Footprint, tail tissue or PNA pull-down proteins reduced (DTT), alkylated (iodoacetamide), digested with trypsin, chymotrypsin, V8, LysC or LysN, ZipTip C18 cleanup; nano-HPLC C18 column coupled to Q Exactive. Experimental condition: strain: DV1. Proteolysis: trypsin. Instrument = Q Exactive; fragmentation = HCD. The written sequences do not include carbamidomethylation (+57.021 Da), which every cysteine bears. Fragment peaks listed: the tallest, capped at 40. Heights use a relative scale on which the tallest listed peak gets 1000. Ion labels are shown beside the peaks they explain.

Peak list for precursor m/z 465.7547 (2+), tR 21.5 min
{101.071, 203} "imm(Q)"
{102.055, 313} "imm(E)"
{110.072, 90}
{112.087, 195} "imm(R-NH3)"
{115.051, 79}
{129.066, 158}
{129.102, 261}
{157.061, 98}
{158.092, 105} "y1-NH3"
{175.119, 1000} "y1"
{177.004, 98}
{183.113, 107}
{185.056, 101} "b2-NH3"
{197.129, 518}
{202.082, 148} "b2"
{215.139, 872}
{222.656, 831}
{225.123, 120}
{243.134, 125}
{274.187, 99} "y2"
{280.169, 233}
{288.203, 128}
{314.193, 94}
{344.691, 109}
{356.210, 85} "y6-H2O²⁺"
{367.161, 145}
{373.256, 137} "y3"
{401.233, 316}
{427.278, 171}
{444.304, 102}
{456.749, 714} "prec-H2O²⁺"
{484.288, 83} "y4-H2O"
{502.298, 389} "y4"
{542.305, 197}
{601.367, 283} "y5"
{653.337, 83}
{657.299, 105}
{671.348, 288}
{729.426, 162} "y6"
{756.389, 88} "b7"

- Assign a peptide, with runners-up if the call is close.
  SNQVEVVR
Estimated confidence: 0.99

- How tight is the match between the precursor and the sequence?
  Theory gives m/z 465.7538; the error is then +1.9 ppm.